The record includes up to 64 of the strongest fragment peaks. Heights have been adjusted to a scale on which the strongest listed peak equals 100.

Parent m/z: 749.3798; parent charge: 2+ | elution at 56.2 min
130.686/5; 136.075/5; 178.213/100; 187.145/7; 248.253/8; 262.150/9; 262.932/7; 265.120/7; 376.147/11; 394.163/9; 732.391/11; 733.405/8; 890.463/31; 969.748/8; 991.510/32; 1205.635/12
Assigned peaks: y2 +SR (262.15), y5 +LK(gg)D (732.39), y7 +SA (890.46), y8 +T (991.51), y10 +TL (1205.64), b3 +EYT (394.16), b3-18 (376.15), a2 (265.12), imm(Y) (136.08)
Suggested sequence: EYTLTSALK(gg)DSR - 0.99
Molecular formula: C63H104N18O24
Calculated mass: 1496.7471 Da
Precursor error: -1.4 ppm
Observed mass: 1496.745 Da
Stretches of unproven order: E1-Y2, S6-A7, L8-D10, S11-R12

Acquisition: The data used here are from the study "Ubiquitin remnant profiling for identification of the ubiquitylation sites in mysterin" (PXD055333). Organism of origin: Homo sapiens. Recorded for this sample: strain: HEK293T; material: cells; genotype: mysterin RZ finger mutant (H4509A) overexpression; extract: K-ε-GG ubiquitin remnant peptide enrichment. enzyme=trypsin. Peptides were fragmented with HCD and the spectra were recorded on Orbitrap Fusion Lumos.